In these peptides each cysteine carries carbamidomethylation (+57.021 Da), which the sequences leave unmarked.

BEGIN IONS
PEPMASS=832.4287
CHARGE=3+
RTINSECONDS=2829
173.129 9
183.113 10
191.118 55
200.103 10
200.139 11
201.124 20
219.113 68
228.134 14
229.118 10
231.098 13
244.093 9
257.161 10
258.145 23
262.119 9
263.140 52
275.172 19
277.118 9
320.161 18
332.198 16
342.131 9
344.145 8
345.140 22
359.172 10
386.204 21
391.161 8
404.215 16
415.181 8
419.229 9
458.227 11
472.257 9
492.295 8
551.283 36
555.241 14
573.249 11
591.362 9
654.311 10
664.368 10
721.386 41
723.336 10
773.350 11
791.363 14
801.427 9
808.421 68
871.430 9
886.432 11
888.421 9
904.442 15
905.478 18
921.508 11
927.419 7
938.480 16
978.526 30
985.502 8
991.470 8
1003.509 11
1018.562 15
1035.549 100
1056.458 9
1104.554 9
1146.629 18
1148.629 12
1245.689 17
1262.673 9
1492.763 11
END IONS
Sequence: AFLSAADDLVTENLGGLSGLFEQK
Est. probability: 99%
Modified residues: none
Elemental formula: C111H175N27O38
Calculated monoisotopic mass: 2494.2591 Da
Mass error: +2.1 ppm
Explained intensity: 72%
Backbone bonds with an ion: 18 of 23
Observed mass: 2494.264 Da
Specificity: one end was not made by the enzyme
Stretches of unproven order: A1-F2, A5-D8, Q23-K24
Fragment ions: 275.172 y(2) | 404.215 y(3) | 551.283 y(4) | 664.368 y(5) | 721.386 y(6) | 808.421 y(7) | 921.508 y(8) | 978.526 y(9) | 1035.549 y(10) | 1148.629 y(11) | 1262.673 y(12) | 1492.763 y(14) | 219.113 b(2) | 332.198 b(3) | 419.229 b(4) | 791.363 b(8) | 904.442 b(9) | 1003.509 b(10) | 1104.554 b(11) | 257.161 y(2)-H2O | 258.145 y(2)-NH3 | 386.204 y(3)-H2O | 472.257 b(5)-H2O | 773.350 b(8)-H2O | 886.432 b(9)-H2O | 985.502 b(10)-H2O | 191.118 a(2) | 173.129 internal LS-CO | 183.113 internal LS-H2O | 200.139 internal NL-CO | 201.124 internal LS | 228.134 internal NL | 229.118 internal DL | 231.098 internal TE | 244.093 internal EN | 277.118 internal FE | 344.145 internal DDL | 345.140 internal TEN | 415.181 internal ADDL | 458.227 internal TENL

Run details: Digestion enzyme: trypsin. Fragmentation by HCD; spectra measured on Q Exactive.